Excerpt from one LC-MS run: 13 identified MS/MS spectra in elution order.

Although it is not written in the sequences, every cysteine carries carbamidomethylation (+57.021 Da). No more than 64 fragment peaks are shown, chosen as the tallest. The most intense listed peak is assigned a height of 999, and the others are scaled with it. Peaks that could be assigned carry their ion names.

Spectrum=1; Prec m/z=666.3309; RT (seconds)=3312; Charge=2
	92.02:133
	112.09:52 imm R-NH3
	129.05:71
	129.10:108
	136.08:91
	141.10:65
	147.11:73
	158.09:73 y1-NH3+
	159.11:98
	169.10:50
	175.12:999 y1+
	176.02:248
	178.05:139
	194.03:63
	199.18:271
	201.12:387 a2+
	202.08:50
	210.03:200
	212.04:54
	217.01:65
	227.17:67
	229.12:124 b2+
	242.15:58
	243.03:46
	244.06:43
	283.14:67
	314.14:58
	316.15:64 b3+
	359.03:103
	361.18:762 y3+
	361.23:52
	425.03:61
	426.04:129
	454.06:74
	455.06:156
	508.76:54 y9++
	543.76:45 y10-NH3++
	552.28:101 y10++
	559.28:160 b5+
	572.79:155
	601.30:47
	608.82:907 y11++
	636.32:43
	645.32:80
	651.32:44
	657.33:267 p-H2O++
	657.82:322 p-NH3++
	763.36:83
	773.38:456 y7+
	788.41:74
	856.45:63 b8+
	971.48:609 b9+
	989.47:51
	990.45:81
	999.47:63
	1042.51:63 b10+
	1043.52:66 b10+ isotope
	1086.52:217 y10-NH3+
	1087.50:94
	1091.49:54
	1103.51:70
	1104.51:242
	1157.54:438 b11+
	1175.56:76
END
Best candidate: DISSRPLSDADR - very strong, 99%
Chemical formula: C53H90N18O22 | Calculated monoisotopic mass: 1330.6477 Da | Precursor error: -0.3 ppm | Matched intensity: 61% | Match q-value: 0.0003

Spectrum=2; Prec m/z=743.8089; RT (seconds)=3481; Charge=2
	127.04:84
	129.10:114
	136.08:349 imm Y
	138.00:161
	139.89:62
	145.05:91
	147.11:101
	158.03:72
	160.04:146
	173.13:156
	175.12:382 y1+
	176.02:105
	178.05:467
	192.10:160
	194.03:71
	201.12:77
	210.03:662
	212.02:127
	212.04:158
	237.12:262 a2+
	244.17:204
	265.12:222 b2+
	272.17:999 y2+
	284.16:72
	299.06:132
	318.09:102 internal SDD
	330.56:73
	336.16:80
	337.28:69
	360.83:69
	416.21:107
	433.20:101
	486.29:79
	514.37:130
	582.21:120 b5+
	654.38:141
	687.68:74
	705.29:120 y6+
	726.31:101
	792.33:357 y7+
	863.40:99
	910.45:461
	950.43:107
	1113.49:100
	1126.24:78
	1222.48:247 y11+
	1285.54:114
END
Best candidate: YTSDDISTGCDPR - very strong, 99%
Chemical formula: C59H91N17O26S | Calculated monoisotopic mass: 1485.6042 Da | Precursor error: -0.6 ppm | Matched intensity: 38% | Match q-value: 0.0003

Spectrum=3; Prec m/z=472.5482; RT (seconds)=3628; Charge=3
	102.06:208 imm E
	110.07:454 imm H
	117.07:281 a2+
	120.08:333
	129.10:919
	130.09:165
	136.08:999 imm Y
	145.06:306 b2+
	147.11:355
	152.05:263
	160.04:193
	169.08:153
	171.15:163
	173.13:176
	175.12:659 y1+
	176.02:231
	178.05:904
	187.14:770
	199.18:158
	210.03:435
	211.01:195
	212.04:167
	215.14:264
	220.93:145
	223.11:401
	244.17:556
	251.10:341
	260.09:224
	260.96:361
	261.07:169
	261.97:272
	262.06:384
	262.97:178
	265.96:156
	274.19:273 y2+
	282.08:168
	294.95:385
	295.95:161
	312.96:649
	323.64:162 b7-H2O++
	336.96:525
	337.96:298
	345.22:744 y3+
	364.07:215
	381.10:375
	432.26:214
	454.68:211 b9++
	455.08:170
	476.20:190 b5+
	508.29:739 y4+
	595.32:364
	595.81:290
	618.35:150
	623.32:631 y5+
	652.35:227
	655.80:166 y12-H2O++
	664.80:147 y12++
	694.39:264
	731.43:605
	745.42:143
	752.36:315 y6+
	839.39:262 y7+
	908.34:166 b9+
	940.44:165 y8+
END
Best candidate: SGGHHTSEDYAVR - very strong, 99%
Chemical formula: C58H86N20O22 | Calculated monoisotopic mass: 1414.6226 Da | Precursor error: +0.2 ppm | Matched intensity: 33% | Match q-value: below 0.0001

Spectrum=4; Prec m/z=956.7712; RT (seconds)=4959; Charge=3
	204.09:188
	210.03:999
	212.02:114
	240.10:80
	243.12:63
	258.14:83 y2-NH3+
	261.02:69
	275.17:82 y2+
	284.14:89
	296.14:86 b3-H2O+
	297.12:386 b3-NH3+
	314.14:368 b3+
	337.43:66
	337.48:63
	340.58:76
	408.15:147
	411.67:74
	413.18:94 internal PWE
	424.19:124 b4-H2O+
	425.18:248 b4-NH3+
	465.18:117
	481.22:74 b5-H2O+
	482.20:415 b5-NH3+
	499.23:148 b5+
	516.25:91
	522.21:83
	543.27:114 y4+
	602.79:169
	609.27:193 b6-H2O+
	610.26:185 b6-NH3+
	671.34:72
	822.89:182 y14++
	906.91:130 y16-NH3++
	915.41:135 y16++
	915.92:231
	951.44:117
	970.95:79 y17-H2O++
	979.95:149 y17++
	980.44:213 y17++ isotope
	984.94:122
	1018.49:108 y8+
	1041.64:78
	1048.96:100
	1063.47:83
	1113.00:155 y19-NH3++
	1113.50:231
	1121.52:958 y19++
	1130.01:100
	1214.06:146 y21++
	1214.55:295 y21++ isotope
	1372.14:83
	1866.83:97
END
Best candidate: QGQQGQPWEGQGQQGQQGFRDMHQK - strong, 90%
Chemical formula: C119H178N42O40S | Calculated monoisotopic mass: 2867.2906 Da | Precursor error: +0.4 ppm | Matched intensity: 58% | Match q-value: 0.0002

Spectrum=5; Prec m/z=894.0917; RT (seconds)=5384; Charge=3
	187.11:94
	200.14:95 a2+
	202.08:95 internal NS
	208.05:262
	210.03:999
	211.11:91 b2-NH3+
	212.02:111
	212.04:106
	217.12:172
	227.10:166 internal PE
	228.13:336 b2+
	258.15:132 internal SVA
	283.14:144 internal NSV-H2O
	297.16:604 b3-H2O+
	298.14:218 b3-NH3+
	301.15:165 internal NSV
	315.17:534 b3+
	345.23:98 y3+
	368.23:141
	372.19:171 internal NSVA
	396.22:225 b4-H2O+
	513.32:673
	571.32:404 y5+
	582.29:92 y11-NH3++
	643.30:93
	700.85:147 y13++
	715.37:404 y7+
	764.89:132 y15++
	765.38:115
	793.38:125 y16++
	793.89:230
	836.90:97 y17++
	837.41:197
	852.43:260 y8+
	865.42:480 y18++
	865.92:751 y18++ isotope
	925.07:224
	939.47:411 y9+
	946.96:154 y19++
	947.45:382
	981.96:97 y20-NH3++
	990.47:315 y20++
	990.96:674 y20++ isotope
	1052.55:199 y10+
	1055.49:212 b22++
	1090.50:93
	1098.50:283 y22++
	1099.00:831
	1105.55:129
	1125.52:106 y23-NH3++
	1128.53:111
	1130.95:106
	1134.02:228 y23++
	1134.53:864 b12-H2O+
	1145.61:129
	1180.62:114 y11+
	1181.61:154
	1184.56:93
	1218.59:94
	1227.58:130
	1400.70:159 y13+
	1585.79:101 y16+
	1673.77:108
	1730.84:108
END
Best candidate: LNSVASESYGSGGAGYQLSHGSPEAVR - very strong, 99%
Chemical formula: C113H174N34O42 | Calculated monoisotopic mass: 2679.2525 Da | Precursor error: +0.3 ppm | Matched intensity: 63% | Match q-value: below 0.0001

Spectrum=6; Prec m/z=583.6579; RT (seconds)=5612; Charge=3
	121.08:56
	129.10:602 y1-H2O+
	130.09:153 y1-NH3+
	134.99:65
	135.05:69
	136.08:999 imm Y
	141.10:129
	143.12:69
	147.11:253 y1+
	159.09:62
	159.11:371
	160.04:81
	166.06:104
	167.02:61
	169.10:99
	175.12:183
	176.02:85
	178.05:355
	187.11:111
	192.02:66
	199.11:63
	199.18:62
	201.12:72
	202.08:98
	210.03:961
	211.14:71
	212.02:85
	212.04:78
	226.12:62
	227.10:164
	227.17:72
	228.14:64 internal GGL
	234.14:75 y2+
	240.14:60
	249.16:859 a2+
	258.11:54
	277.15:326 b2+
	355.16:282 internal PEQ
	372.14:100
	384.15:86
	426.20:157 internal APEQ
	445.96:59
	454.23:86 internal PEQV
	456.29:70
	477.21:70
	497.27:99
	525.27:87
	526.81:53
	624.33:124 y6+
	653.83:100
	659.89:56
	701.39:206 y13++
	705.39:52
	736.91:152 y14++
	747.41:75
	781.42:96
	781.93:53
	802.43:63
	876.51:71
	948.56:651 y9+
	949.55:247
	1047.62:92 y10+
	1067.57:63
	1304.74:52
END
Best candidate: YIAPEQVPVKYGGLSK - very strong, 99%
Chemical formula: C82H129N19O23 | Calculated monoisotopic mass: 1747.9509 Da | Precursor error: +0.6 ppm | Matched intensity: 48% | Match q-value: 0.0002

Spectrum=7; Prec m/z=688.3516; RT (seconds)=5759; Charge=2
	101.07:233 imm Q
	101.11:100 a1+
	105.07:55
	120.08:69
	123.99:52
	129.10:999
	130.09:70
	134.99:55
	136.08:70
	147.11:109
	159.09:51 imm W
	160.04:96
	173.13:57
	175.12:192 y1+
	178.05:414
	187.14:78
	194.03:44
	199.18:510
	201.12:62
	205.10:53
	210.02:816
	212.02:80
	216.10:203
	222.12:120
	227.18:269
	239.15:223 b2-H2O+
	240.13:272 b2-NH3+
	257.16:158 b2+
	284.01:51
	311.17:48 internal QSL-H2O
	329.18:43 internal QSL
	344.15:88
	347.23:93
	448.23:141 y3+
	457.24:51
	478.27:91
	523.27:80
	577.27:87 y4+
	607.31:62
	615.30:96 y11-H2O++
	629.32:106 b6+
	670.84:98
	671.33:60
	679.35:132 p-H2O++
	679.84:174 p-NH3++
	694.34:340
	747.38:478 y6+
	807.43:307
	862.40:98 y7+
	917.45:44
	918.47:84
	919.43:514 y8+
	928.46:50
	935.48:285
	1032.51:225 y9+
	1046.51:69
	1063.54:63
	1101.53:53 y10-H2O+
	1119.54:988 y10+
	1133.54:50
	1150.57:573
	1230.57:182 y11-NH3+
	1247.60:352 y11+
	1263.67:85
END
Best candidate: KQSLGDGLESWR - very strong, 99%
Chemical formula: C59H94N18O20 | Calculated monoisotopic mass: 1374.6892 Da | Precursor error: -0.4 ppm | Matched intensity: 42% | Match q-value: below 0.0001
Looks chimeric with: ILSQQISEMSIK (2+), giving y1+ (147.11) | b2+ (227.18) | y3+ (347.23) | y4+ (478.27) | y5+ (607.31) | y6+ (694.34) | y7+ (807.43) | y8+ (935.48) | y9+ (1063.54) | y10+ (1150.57) | y11+ (1263.67)

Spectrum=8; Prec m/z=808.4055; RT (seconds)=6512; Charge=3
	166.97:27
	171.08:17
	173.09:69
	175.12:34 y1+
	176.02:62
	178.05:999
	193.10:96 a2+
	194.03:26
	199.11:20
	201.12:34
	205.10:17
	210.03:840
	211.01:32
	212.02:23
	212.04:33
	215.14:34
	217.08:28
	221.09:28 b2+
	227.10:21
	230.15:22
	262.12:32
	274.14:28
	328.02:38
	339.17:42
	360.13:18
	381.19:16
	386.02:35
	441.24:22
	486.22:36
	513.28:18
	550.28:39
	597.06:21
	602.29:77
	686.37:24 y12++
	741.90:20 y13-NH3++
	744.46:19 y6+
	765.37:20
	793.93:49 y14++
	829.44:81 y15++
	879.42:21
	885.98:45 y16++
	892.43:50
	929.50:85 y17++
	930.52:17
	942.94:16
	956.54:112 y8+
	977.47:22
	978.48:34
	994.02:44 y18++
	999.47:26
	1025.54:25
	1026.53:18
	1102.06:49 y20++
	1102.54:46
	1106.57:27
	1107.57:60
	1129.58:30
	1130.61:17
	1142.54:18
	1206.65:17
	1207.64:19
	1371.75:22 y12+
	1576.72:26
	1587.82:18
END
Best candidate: GYSEESLASQGETKPDLEIITR - strong, 90%
Chemical formula: C103H167N27O40 | Calculated monoisotopic mass: 2422.1864 Da | Precursor error: +3.4 ppm | Matched intensity: 18% | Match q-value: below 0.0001

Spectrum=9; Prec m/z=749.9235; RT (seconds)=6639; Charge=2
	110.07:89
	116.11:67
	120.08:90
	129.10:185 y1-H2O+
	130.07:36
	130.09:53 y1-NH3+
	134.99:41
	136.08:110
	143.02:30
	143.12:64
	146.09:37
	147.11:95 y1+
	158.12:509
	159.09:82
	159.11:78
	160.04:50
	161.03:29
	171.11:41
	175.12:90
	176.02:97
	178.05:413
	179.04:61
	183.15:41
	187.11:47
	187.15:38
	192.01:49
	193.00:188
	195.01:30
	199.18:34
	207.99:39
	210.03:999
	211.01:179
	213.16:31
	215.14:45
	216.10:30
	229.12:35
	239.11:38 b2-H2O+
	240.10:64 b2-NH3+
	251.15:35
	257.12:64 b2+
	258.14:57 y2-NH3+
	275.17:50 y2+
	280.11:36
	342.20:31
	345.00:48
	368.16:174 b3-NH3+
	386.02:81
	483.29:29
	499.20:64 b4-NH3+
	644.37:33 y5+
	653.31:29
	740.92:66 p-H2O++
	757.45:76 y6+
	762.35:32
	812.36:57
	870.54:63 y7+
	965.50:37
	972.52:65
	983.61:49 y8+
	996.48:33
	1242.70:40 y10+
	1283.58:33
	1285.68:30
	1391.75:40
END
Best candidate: QQQMLLLQQLQK - very strong, 99%
Chemical formula: C65H115N19O19S | Calculated monoisotopic mass: 1497.8337 Da | Precursor error: -0.9 ppm | Matched intensity: 21% | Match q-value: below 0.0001

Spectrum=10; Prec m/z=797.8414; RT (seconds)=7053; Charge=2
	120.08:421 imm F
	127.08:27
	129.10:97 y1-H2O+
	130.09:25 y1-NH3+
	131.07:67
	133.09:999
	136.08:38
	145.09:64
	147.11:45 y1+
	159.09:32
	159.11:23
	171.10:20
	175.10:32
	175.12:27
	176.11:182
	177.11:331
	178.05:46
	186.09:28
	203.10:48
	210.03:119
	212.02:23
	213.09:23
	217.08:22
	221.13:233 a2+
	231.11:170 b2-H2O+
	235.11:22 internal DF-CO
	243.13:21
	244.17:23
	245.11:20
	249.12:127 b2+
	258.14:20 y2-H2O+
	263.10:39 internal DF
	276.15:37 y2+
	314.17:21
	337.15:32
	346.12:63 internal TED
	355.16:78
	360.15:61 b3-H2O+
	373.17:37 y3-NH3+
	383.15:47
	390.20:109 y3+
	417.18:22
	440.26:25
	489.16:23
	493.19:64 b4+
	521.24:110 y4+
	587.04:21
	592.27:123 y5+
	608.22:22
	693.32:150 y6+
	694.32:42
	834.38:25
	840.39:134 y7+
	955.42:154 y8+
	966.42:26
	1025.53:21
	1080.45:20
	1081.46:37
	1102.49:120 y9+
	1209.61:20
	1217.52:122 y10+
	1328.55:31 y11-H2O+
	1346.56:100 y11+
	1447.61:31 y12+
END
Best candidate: FTEDFDFTAMNEK - very strong, 99%
Chemical formula: C71H99N15O25S | Calculated monoisotopic mass: 1593.6657 Da | Precursor error: +1.6 ppm | Matched intensity: 50% | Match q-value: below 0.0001

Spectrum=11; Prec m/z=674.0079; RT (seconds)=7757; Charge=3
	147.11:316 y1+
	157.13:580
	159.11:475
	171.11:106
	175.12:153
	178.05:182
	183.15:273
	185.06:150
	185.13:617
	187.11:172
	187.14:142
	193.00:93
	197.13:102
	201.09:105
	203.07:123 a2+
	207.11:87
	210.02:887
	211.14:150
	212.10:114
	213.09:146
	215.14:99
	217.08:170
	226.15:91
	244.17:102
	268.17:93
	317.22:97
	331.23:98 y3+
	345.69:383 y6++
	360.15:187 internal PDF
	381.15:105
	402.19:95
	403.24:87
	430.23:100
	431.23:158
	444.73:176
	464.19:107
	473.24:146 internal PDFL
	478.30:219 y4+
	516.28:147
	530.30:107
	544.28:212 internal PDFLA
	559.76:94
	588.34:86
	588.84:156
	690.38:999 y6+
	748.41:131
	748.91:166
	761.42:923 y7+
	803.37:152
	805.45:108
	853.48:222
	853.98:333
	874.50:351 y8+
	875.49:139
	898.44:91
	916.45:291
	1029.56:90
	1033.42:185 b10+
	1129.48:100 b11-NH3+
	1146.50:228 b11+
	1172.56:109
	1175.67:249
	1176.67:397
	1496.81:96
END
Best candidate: DDPNGKFSDGLIAPDFLAK - strong, 90%
Chemical formula: C91H138N22O30 | Calculated monoisotopic mass: 2018.9949 Da | Precursor error: +3.4 ppm | Matched intensity: 33% | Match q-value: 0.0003

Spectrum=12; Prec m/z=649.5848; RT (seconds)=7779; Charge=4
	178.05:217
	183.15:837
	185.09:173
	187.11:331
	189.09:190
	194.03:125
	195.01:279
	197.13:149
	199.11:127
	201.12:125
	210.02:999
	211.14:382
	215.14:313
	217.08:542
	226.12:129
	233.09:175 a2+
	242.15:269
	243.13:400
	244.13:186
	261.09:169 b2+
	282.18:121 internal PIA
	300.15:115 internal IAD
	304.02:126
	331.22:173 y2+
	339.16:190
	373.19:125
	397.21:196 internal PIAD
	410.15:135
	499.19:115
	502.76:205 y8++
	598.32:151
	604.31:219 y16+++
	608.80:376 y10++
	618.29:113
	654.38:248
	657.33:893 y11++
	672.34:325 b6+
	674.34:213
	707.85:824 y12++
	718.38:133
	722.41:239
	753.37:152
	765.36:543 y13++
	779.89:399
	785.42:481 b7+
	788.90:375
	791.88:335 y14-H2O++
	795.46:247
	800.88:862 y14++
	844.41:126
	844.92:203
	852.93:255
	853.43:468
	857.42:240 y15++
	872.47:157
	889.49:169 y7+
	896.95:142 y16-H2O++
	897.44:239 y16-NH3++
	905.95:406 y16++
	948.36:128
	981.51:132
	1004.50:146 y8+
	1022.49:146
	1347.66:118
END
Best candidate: EMIQLGLPIADTPPDDDSIKDRR - very strong, 99%
Chemical formula: C110H183N31O39S | Calculated monoisotopic mass: 2594.3010 Da | Precursor error: +3.5 ppm | Matched intensity: 41% | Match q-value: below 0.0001

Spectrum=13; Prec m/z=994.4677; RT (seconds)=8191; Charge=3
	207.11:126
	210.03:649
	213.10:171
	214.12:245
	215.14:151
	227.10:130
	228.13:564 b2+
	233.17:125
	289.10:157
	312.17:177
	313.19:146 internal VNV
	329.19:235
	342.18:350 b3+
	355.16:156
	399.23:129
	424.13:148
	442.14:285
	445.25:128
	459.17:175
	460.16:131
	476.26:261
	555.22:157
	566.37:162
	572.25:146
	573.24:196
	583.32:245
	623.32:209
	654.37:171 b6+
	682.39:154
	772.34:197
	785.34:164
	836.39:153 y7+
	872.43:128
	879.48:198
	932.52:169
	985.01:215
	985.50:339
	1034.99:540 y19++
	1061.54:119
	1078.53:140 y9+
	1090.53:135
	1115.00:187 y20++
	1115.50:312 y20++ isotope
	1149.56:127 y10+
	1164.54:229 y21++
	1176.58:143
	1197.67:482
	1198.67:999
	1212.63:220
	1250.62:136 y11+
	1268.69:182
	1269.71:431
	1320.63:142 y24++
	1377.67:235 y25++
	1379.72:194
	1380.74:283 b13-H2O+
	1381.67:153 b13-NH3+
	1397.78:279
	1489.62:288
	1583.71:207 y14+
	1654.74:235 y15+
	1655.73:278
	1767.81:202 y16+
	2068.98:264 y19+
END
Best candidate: NINVNVVCPGFIASDMTAELGEDMEKK - strong, 90%
Chemical formula: C126H205N33O44S3 | Calculated monoisotopic mass: 2980.3980 Da | Precursor error: -5.6 ppm | Matched intensity: 32% | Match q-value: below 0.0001

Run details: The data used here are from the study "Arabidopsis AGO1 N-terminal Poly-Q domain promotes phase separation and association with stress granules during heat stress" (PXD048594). The origin of the sample is Arabidopsis thaliana. Conditions of this sample: material: seedlings, GFP immunoprecipitate. The peptides result from digestion with trypsin. These spectra were measured on Q Exactive Plus.